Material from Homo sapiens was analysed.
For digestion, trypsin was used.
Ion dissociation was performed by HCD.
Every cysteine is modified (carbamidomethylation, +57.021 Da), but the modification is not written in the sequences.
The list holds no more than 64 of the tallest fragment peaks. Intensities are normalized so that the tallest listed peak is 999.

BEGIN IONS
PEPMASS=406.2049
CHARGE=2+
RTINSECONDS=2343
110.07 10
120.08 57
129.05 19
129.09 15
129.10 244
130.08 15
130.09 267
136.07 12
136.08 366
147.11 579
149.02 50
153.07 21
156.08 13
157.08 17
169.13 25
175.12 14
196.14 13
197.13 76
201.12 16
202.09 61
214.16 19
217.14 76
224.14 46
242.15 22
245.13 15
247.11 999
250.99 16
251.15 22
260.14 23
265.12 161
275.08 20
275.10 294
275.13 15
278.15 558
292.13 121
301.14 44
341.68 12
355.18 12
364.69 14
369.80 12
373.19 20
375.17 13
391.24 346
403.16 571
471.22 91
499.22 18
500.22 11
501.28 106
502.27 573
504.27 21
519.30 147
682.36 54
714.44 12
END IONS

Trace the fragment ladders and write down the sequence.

For the precursor at m/z 406.2049 in charge state 2+, the neutral mass is 810.395 Da.

y ions read from the C-terminal end; the starting point is water plus a proton (19.018):
y1 147.11: +128.09 = K
y2 278.15: +131.04 = M
y3 391.24: +113.09 = L/I
y4 519.30: +128.06 = Q
y5 682.36: +163.06 = Y
From the last y ion to the whole peptide (MH+): 129.04 = E

The peptide in the match is EYQLMK, at 810.395 Da by calculation. Telling L from I takes more than these masses.

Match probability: 0.99
Marked peaks: y(1)-H2O at 129.10 | y(1)-NH3 at 130.09 | imm. Y at 136.08 | y(1) at 147.11 | int QL-CO at 214.16 | int LM-CO at 217.14 | int QL at 242.15 | int LM at 245.13 | y(2)-H2O at 260.14 | a(2) at 265.12 | b(2)-H2O at 275.10 | y(2) at 278.15 | int YQ at 292.13 | y(5)^2 at 341.68 | int QLM at 373.19 | y(3) at 391.24 | b(3)-H2O at 403.16 | y(4)-H2O at 501.28 | y(4)-NH3 at 502.27 | y(4) at 519.30 | y(5) at 682.36